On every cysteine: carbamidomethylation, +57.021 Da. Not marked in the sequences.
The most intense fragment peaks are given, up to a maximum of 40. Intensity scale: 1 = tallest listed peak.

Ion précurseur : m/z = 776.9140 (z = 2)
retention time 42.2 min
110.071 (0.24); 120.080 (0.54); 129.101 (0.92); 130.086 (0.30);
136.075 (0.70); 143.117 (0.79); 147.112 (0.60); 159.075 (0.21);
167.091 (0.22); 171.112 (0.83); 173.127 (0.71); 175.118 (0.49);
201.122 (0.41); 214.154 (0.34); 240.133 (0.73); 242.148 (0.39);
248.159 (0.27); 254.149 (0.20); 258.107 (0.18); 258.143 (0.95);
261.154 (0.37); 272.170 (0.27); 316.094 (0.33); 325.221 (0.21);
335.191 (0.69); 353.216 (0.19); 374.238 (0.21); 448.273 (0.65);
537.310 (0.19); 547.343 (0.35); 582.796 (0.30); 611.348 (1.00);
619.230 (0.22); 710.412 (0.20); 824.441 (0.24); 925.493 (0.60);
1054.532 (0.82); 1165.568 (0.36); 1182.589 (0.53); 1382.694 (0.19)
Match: VASLQETNYVLSTK
Conf.: very strong
Mods: none; Error: -0.6 ppm; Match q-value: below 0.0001; Protein: Uncharacterized protein (PTTT1_LOCUS15536, A0A8J9X274); Location: 678-691; Residues the ladder does not order: V1-A2, N8-Y9
Labelled peaks: {"b3": 258.143, "y1-H2O": 129.101, "b2": 171.112, "y9": 1054.532, "a2": 143.117, "b3-H2O": 240.133, "SL-CO internal": 173.127, "imm(Y)": 136.075, "y3": 335.191, "y4": 448.273, "y1": 147.112, "y8": 925.493, "y10": 1182.589, "SL internal": 201.122, "LQ internal": 242.148, "y10-NH3": 1165.568, "y5": 547.343, "LQ-CO internal": 214.154, "y10-H2O++": 582.796, "y1-NH3": 130.086, "y2": 248.159, "y7": 824.441, "AS internal": 159.075, "b4-H2O": 353.216, "QE internal": 258.107}

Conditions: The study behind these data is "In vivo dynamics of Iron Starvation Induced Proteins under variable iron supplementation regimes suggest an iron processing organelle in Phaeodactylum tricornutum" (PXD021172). The sample was taken from Phaeodactylum tricornutum. The sample: material: cells. Peptides were produced with trypsin as the protease. The instrument was Q Exactive Plus.